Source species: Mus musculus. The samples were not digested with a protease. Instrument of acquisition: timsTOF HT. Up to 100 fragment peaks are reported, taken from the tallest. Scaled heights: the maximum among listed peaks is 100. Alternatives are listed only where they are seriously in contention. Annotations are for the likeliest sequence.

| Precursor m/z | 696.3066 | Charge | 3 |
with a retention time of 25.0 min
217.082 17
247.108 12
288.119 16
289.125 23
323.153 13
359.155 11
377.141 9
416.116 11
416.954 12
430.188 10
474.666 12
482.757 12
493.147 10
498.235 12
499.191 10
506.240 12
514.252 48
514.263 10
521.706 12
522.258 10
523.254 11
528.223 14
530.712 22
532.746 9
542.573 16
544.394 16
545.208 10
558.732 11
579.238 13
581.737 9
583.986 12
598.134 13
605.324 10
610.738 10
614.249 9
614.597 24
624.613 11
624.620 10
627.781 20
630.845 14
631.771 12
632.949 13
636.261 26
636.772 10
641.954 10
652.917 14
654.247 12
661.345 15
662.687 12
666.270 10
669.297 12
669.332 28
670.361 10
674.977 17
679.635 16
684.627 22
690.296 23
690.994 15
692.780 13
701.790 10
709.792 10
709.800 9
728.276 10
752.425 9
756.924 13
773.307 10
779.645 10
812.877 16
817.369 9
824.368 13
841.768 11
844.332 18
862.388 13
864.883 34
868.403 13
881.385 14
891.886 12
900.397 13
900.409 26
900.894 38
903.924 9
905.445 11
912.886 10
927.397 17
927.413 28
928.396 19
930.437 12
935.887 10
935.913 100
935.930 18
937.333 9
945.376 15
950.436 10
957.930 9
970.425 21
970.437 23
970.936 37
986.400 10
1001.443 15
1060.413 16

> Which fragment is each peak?
935.913 -> y16^2+; 514.252 -> y8^2+; 864.883 -> y14^2+; 669.332 -> y5; 636.261 -> b12^2+; 690.296 -> parent-18^3+; 530.712 -> b10^2+; 970.425 -> b17^2+; 217.082 -> b2; 1060.413 -> b10; 288.119 -> b3; 579.238 -> b11^2+; 900.397 -> y15^2+; 868.403 -> y15-64^2+; 521.706 -> b10-18^2+; 930.437 -> y7; 506.240 -> internal PNFF; 891.886 -> y15-17^2+; 359.155 -> b4; 605.324 -> y5-64; 709.792 -> b13^2+; 522.258 -> y4; 430.188 -> b5

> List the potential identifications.
SEAAADREDDPNFFKM[+15.9949]VE
Assignment confidence: firm, 99%
Close rivals: none in contention

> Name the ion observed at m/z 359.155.
The signal at m/z 359.155 is annotated b4: the first 4 residues (SEAA), charge 1+.